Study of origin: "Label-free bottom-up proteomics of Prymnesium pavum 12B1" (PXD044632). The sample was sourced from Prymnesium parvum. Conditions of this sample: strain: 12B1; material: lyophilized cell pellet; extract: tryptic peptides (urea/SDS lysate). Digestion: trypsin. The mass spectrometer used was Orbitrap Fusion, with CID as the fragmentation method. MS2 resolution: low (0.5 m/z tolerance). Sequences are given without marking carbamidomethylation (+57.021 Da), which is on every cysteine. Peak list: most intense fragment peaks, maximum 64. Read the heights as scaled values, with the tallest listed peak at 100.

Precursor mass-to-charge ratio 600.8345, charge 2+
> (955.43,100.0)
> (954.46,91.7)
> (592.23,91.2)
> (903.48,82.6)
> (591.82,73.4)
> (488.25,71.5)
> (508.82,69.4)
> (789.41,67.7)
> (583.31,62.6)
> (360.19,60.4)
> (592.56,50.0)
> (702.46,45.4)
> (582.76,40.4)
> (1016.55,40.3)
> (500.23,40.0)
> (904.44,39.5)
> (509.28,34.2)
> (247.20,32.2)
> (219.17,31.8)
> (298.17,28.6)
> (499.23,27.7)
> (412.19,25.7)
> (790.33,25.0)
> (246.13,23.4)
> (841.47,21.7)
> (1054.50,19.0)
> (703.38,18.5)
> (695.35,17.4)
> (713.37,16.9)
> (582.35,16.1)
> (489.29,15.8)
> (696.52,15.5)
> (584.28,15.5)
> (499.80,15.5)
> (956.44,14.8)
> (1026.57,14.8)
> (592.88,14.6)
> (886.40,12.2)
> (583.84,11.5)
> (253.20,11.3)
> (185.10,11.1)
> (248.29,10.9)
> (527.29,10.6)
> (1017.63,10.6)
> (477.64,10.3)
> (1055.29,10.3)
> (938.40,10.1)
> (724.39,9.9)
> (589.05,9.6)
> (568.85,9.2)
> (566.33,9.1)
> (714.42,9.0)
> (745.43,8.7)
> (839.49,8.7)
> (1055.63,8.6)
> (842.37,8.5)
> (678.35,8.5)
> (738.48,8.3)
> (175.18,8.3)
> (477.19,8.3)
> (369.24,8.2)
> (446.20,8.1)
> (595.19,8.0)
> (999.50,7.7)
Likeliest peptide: AILNSTLQNAR
Certainty: 99%
Other candidates: none found
Monoisotopic mass: 1199.6622 Da | Precursor mass error: -6.5 ppm | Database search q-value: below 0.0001 | From protein: CCR4-NOT transcription complex subunit 1 (AB1Y20_001101, A0AB34KCL7) | Protein positions: 1210-1220 | Taxon: Prymnesium parvum
Ion assignments: 955.43 is b9+, 903.48 is y8+, 591.82 is p-H2O++, 488.25 is y4+, 508.82 is y9++, 789.41 is y7+, 360.19 is y3+, 702.46 is y6+, 1016.55 is y9+, 904.44 is y8+ isotope, 298.17 is b3+, 499.23 is b5+, 412.19 is b4+, 790.33 is y7+ isotope, 246.13 is y2+, 841.47 is b8+, 703.38 is y6+ isotope, 695.35 is b7-H2O+, 713.37 is b7+, 582.35 is b6-H2O+, 489.29 is y4+ isotope, 956.44 is b9+ isotope, 1026.57 is b10+, 886.40 is y8-NH3+, 185.10 is b2+, 1017.63 is y9+ isotope, 938.40 is b9-NH3+, 714.42 is b7+ isotope, 842.37 is b8+ isotope, 175.18 is y1+, 999.50 is y9-NH3+